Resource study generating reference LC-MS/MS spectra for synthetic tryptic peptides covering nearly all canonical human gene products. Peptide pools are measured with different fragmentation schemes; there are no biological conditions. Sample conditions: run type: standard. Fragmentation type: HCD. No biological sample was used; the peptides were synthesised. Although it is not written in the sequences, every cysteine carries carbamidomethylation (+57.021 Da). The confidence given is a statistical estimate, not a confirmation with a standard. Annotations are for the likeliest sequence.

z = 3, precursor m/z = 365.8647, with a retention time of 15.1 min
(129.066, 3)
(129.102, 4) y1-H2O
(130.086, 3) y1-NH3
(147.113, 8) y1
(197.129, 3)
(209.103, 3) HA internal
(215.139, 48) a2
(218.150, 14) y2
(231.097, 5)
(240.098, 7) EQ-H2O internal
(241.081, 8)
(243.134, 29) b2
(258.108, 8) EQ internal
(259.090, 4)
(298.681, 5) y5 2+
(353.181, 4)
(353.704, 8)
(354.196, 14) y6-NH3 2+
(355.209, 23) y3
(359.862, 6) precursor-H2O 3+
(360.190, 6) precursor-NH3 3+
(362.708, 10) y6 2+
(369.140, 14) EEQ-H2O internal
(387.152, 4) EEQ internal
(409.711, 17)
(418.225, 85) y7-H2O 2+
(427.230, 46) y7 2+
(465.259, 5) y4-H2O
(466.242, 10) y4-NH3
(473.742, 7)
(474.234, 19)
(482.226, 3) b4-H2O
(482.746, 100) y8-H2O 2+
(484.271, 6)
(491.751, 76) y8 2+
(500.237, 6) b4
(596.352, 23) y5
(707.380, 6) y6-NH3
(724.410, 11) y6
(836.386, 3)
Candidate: LEEQLQHAK
Estimated confidence: 99%
Calculated monoisotopic mass: 1094.5720 Da
Precursor error: +0.2 ppm
Precursor neutral mass: 1094.572 Da
Order not fixed by the main ion series: L5-Q6